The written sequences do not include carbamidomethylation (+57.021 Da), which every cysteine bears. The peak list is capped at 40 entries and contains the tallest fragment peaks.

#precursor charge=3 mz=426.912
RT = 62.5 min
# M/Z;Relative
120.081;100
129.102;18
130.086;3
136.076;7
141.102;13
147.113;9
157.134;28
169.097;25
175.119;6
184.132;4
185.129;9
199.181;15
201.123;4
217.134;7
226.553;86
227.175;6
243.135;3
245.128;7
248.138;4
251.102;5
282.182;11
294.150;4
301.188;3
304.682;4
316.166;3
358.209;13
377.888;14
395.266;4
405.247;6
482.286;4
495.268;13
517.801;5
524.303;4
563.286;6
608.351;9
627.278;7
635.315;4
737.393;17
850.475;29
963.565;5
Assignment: FPAILEIHGGPK
P(correct): 99%
Close rivals: none in contention
Molecular formula: C61H95N15O15; Theoretical neutral mass: 1277.7132 Da; Intensity explained: 73%; Bonds covered: 10 of 11; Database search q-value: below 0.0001; From protein: Dipeptidyl aminopeptidase/acylaminoacyl peptidase (Ferpe_1527, H9UDK2); Protein positions: 438-449; Species: Fervidobacterium pennivorans
Assigned peaks: 147.11: y1 +K; 301.19: y3 +GP; 358.21: y4 +G; 495.27: y5 +H; 248.14: y5 2+; 608.35: y6 +I; 304.68: y6 2+; 737.39: y7 +E; 850.48: y8 +L; 963.57: y9 +I; 482.29: y9 2+; 517.80: y10 2+ +A; 377.89: y11 3+ +P; 245.13: b2 +FP; 316.17: b3 +A; 129.10: y1-H2O; 130.09: y1-NH3; 217.13: a2; 141.10: int(PA-CO); 157.13: int(AI-CO); 169.10: int(PA); 185.13: int(AI); 199.18: int(IL-CO); 227.18: int(IL); 243.14: int(LE); 282.18: int(PAI); 395.27: int(PAIL); 120.08: imm(F)

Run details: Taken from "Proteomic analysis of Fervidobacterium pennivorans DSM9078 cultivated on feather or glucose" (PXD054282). Species of origin: Fervidobacterium pennivorans DSM 9078. Protein digestion was performed with trypsin. Tandem mass spectra were obtained on Orbitrap Exploris 480.